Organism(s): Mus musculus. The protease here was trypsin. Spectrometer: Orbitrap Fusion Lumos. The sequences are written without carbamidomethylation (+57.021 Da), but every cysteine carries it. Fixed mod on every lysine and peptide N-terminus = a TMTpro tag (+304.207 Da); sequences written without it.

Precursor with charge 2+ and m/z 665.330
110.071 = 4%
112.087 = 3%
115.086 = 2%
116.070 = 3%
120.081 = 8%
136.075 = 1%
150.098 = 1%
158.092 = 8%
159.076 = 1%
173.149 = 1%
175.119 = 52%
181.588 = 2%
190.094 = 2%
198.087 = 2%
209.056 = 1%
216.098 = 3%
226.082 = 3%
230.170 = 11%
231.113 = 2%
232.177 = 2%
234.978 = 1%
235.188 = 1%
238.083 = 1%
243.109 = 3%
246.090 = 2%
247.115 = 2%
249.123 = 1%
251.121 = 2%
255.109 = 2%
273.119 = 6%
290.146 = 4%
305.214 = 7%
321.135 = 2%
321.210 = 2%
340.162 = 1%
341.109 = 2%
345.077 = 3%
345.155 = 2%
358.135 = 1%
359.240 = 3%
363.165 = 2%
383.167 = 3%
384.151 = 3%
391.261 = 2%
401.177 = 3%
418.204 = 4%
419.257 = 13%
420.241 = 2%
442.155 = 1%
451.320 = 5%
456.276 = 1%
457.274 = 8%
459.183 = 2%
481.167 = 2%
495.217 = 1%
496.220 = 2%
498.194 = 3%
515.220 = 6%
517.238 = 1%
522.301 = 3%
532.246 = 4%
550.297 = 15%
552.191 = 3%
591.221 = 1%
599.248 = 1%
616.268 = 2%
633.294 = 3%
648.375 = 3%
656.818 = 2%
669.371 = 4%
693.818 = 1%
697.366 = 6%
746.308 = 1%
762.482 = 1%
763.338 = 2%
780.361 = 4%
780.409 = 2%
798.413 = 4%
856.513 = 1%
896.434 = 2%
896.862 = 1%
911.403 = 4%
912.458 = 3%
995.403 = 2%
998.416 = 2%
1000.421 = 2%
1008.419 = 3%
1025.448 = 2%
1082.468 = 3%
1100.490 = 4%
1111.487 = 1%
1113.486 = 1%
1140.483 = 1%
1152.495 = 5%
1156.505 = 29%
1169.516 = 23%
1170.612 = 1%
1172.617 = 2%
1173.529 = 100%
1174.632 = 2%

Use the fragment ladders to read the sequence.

The 2+ precursor at m/z 665.330 corresponds to a neutral mass of 1328.645 Da.

y-ion ladder, read starting at the C-terminus, from H2O plus a proton (19.018):
y1 175.119: +156.101 = R
y2 290.146: +115.027 = D
y3 418.204: +128.058 = Q
y4 532.246: +114.042 = N
y5 633.294: +101.048 = T
y6 780.361: +147.067 = F
y7 911.403: +131.042 = M
Final y -> MH+: 418.25 = N with the terminal +304.21

b ladder, read from the N-terminal end, beginning with a proton (1.007):
b1 419.257: +418.250 = N with the terminal +304.21
b2 550.297: +131.040 = M
b3 697.366: +147.069 = F
b4 798.413: +101.047 = T
b5 912.458: +114.045 = N
From the final b ion to the full peptide (MH+, water subtracted): 399.18 = residues left unassigned

Sequence matched: NMFTNQDR (theoretical mass 1328.647 Da).

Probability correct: 0.99
Assigned peaks: 175.119 [y1], 290.146 [y2], 418.204 [y3], 532.246 [y4], 633.294 [y5], 780.361 [y6], 911.403 [y7], 419.257 [b1], 550.297 [b2], 697.366 [b3], 798.413 [b4], 912.458 [b5], 158.092 [y1-17], 273.119 [y2-17], 401.177 [y3-17], 515.220 [y4-17], 616.268 [y5-17], 763.338 [y6-17], 780.409 [b4-18], 391.261 [a1], 522.301 [a2], 669.371 [a3], 656.818 [prec-17(2+)], 345.155 [int. FTN-18], 358.135 [int. NQD], 363.165 [int. FTN], 459.183 [int. TNQD], 112.087 [immonium R-17], 120.081 [immonium F], 305.214 [tag ion]